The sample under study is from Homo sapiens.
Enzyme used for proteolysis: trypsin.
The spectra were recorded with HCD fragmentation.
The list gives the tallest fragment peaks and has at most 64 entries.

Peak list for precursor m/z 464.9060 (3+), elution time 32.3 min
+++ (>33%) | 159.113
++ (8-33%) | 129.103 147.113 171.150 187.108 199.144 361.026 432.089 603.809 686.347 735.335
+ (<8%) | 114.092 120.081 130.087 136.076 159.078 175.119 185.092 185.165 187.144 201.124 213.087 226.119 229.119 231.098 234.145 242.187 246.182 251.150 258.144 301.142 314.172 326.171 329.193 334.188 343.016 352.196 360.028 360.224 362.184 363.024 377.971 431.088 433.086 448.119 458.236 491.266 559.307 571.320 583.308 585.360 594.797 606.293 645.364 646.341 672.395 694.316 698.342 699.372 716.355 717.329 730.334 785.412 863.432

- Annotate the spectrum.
  y1 at 147.113 | y2 at 246.182 | y3 at 360.224 | y4 at 491.266 | y5 at 606.293 | y6 at 735.335 | y7 at 863.432 | y10++ at 603.809 | b2 at 187.108 | y1-H2O at 129.103 | y1-NH3 at 130.087 | y6-H2O at 717.329 | y10-H2O++ at 594.797 | a2 at 159.113 | int(VE-CO) at 201.124 | int(ET-H2O) at 213.087 | int(VE) at 229.119 | int(ET) at 231.098 | int(IK) at 242.187 | int(KE) at 258.144

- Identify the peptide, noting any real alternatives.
  SVETIKEDMNVK
Match probability: 99%
Not ruled out: none in contention

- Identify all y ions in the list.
  y1, y2, y3, y4, y5, y6, y7 and y10.

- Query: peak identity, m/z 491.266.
  For m/z 491.266, the assignment is y4: the last 4 residues (MNVK), charge 1+.

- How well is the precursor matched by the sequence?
  Calc. m/z 464.9062, error -0.3 ppm.